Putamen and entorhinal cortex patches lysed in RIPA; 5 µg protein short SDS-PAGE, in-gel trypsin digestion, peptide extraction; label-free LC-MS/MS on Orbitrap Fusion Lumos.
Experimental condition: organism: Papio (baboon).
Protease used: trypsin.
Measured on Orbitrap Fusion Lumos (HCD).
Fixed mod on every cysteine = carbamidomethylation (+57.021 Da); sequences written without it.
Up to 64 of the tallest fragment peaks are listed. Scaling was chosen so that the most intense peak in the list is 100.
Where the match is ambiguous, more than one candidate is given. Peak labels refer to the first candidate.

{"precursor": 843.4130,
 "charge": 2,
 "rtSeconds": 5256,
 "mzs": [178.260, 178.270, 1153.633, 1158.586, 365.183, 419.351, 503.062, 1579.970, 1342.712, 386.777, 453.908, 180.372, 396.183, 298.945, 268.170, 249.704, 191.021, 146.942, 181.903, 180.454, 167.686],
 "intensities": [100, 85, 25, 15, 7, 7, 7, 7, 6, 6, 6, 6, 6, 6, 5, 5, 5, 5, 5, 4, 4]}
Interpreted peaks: y3+ +SMK at 365.183, y10+ at 1158.586, y12+ +AL at 1342.712
Hits:
#1 NNDALDAALFYLSMK: 60%
Precursor neutral mass: 1684.811 Da